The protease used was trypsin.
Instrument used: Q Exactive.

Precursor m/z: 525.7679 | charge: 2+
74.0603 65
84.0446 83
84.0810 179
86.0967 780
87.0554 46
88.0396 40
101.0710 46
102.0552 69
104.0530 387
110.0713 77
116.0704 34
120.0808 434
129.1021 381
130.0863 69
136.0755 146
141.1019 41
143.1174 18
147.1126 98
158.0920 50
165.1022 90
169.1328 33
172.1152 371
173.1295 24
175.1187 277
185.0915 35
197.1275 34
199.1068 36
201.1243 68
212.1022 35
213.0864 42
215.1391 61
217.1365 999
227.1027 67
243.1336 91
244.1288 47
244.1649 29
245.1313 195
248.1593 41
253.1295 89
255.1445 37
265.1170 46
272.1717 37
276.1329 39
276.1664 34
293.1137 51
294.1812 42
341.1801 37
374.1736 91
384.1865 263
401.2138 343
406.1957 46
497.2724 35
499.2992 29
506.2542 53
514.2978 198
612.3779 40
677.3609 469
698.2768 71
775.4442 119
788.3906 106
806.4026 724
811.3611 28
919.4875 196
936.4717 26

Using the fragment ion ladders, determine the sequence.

Precursor at m/z 525.7679 and 2+, hence neutral mass 1049.521 Da.

y series (read from the C-terminus; start 19.018, water plus a proton):
y1 175.1187: +156.1009 = R
y3 401.2138: +226.0951 = a gap that fits E + P (order open)
y4 514.2978: +113.0840 = L/I
y5 677.3609: +163.0631 = Y
y6 806.4026: +129.0417 = E
y7 919.4875: +113.0849 = L/I
Final y -> MH+: 131.04 = M

b ladder, starting at 1.007 for a proton, read from the N-terminus:
b2 245.1313: +244.1240 = a gap that fits F + P, or L/I + M (order open)
b3 374.1736: +129.0423 = E

Together the steps give MLEYL[226.0951]R, with each open stretch written as its mass. L stands for leucine or isoleucine, which have the same mass.

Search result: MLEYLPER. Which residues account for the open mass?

PE weighs 226.095, for the gap of 226.0951.
The peptide's calculated mass is 1049.522 Da.

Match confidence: very high
Labelled peaks:
  84.04 immonium E-H2O
  86.10 immonium L/I
  102.06 immonium E
  104.05 immonium M
  136.08 immonium Y
  158.09 y1-NH3
  175.12 y1
  199.11 int PE-CO
  215.14 int LE-CO
  217.14 a2
  227.10 int PE
  243.13 int LE
  245.13 b2
  265.12 int EY-CO
  293.11 int EY
  374.17 b3
  384.19 y3-NH3
  401.21 y3
  406.20 int LEY
  497.27 y4-NH3
  514.30 y4
  677.36 y5
  788.39 y6-H2O
  806.40 y6
  919.49 y7